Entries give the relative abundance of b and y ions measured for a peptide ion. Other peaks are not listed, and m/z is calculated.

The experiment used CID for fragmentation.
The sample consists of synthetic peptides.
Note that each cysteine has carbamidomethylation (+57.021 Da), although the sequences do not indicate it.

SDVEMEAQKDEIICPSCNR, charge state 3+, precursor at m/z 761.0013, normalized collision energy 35
(633.2773 100) y5,(793.3080 72) y6,(688.3059 64) b12(2+),(824.8633 56) b14(2+),(744.8480 53) b13(2+),(906.3920 19) y7,(632.2764 18) y10(2+),(397.1576 18) y6(2+),
(1375.6046 16) b12,(631.7639 16) b11(2+),(453.6996 10) y7(2+),(1262.5205 9) b11,(1263.5457 9) y10,(1488.6886 8) b13,(860.3931 8) y14(2+),(890.3560 7) b8,
(536.2245 7) y4,(691.2603 6) b6,(510.2417 5) y8(2+),(317.1423 4) y5(2+),(1019.4761 4) y8,(925.9133 4) y15(2+),(1018.4510 4) b9,(696.3239 4) y11(2+),
(873.3896 3) b15(2+),(449.1925 3) y3,(1053.9425 3) b18(2+),(1648.7194 3) b14,(431.1772 2) b4,(567.2426 2) b10(2+),(916.9057 2) b16(2+),(562.2177 2) b5,
(302.1347 2) b3,(1133.4779 1) b10,(1148.5187 1) y9,(289.1619 1) y2,(1391.6406 1) y11,(996.9210 1) b17(2+)

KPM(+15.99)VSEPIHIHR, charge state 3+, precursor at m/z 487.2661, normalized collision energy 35
(666.3481 100) y11(2+),(386.7325 100) y6(2+),(562.3209 91) y4,(425.2619 86) y3,(281.6641 78) y4(2+),(518.2682 66) b9(2+),(688.3334 64) b6,(898.4703 41) b8,
(643.3397 40) b11(2+),(312.1779 33) y2,(175.1190 28) y1,(617.8217 18) y10(2+),(472.2588 18) b4,(544.3040 17) y9(2+),(772.4576 15) y6,(393.1967 14) b7(2+),
(574.8102 11) b10(2+),(344.6703 10) b6(2+),(785.3862 9) b7,(675.4049 8) y5,(449.7388 7) b8(2+),(226.1550 7) b2,(494.7698 7) y8(2+),(559.2908 6) b5,
(213.1346 5) y3(2+),(338.2061 5) y5(2+),(373.1904 5) b3,(451.2538 4) y7(2+),(988.5323 4) y8,(901.5002 2) y7,(1148.6133 2) b10,(280.1490 2) b5(2+),
(1087.6007 2) y9,(236.6330 1) b4(2+),(1035.5292 1) b9,(187.0988 1) b3(2+)

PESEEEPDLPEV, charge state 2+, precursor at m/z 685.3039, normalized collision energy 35
(669.3454 100) y6,(701.2625 81) b6,(1026.4263 56) b9,(344.1816 30) y3,(572.2198 15) b5,(572.2926 15) y5,(798.3152 9) b7,(798.3880 9) y7,
(227.1026 5) b2,(913.3422 4) b8,(457.2657 4) y4,(443.1772 4) b4,(1252.5216 3) b11,(927.4305 2) y8,(1123.4790 2) b10,(314.1347 1) b3,
(247.1288 1) y2,(1143.5052 1) y10,(1056.4731 1) y9

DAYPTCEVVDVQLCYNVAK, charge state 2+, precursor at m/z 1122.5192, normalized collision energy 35
(947.9555 100) y16(2+),(1209.5933 39) y10,(995.4979 38) y8,(1029.4872 35) y17(2+),(1308.6616 25) y11,(867.4393 20) y7,(1249.5405 18) b11,(754.3552 17) y6,
(1035.4452 16) b9,(1094.5663 15) y9,(936.3768 11) b8,(1490.6832 8) b13,(1407.7301 8) y12,(1377.5991 5) b12,(594.3246 5) y5,(431.2613 4) y4,
(1536.7727 4) y13,(1150.4722 4) b10,(1065.0057 4) y18(2+),(837.3083 4) b7,(1650.7139 3) b14,(1696.8033 2) y14,(605.3002 2) y10(2+),(704.3687 2) y12(2+),
(708.2657 2) b6,(1813.7771 2) b15,(1894.9037 2) y16,(548.2351 1) b5,(1927.8201 1) b16,(1797.8510 1) y15,(350.1347 1) b3,(447.1874 1) b4,
(899.4291 1) y15(2+),(317.2183 1) y3

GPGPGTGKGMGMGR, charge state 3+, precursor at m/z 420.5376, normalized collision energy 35
(553.2657 100) y12(2+),(524.7549 32) y11(2+),(397.1940 15) y8(2+),(155.0815 11) b2,(447.7178 8) y9(2+),(212.1030 8) b3,(467.2249 6) b6,(608.2643 5) y6,
(175.1190 5) y1,(449.2160 4) b11(2+),(366.1772 4) b5,(551.2429 3) y5,(304.6358 3) y6(2+),(652.3413 3) b8,(368.6833 2) y7(2+),(232.1404 2) y2,
(420.2024 2) y4,(326.6743 2) b8(2+),(601.7921 2) y13(2+),(355.1850 2) b9(2+),(276.1251 1) y5(2+),(309.1557 1) b4,(182.0941 1) y3(2+),(210.6048 1) y4(2+),
(543.2469 1) b13(2+),(709.3628 1) b9,(840.4033 1) b10,(793.3807 1) y8,(736.3593 1) y7,(894.4284 1) y9,(897.4247 1) b11,(951.4499 1) y10

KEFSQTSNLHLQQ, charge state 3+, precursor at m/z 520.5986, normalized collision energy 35
(707.3597 100) b12(2+),(643.3304 6) b11(2+),(716.3468 4) y12(2+),(752.4050 4) y6,(586.7884 3) b10(2+),(638.3621 3) y5,(361.1794 3) b6(2+),(620.3038 3) b5,
(470.7460 3) y8(2+),(405.2133 3) b3,(258.1448 2) b2,(492.2453 2) b4,(461.7169 2) b8(2+),(263.1426 2) y4(2+),(651.8255 2) y11(2+),(420.2221 2) y7(2+),
(839.4370 2) y7,(388.2191 1) y3,(721.3515 1) b6,(578.2913 1) y10(2+),(525.2780 1) y4,(147.0764 1) y1,(376.7061 1) y6(2+),(275.1350 1) y2,
(310.6556 1) b5(2+),(922.4265 1) b8,(808.3835 1) b7,(940.4847 1) y8,(319.6847 1) y5(2+),(203.1103 1) b3(2+),(1285.6536 1) b11,(518.2589 1) b9(2+),
(1068.5432 1) y9

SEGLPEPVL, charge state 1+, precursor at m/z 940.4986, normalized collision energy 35
(554.3184 100) y5,(809.4039 55) b8,(613.2828 35) b6,(328.2231 22) y3,(724.4240 13) y7,(667.4025 5) y6,(387.1874 4) b4,(710.3356 2) b7,
(457.2657 1) y4,(484.2402 1) b5,(274.1034 1) b3,(853.4666 1) y8

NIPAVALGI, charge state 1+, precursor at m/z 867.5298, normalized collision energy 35
(679.4138 100) b7,(640.4028 99) y7,(736.4352 45) b8,(566.3297 32) b6,(495.2926 12) b5,(472.3130 4) y5,(753.4869 1) y8,(396.2242 1) b4,
(373.2445 1) y4,(325.1870 1) b3,(302.2074 1) y3,(543.3501 1) y6

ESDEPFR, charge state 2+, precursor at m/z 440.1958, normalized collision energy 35
(419.2401 100) y3,(175.1190 5) y1,(322.1874 4) y2,(332.1089 4) b3,(332.1585 4) y5(2+),(663.3097 3) y5,(548.2827 3) y4,(217.0819 1) b2,
(461.1514 1) b4,(274.6450 1) y4(2+),(705.2726 1) b6,(750.3417 1) y6,(558.2042 1) b5